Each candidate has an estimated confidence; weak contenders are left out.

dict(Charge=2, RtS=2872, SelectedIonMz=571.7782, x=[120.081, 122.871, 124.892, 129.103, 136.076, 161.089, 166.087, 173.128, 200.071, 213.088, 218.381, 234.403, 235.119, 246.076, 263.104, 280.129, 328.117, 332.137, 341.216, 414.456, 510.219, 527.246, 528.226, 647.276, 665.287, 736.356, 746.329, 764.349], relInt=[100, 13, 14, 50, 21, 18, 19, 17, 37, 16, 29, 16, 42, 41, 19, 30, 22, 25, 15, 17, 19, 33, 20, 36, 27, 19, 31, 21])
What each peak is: 166.087 is y1 | 280.129 is y2 | 235.119 is b2 | 665.287 is b6 | 764.349 is b7 | 263.104 is y2-NH3 | 332.137 is b3-H2O | 647.276 is b6-H2O | 213.088 is int. PD | 120.081 is immonium F
Interpretation: HPDVDTVVNF
Probability: 99%
Could also be: none in contention
Calculated monoisotopic mass: 1141.5404 Da
Mass error: +1.3 ppm
Intensity explained: 44%
Backbone bonds with an ion: 5 of 9
Cleavage: one end was not made by the enzyme
Residues whose order the peaks leave open: H1-P2, D3-T6

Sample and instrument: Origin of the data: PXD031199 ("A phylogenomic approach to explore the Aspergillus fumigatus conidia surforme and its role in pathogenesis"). Recorded for this sample: material: conidial surface peptides (trypsin shaving); medium: potato dextrose agar. The protease used was trypsin. The mass spectrometer used for acquisition was Q Exactive HF.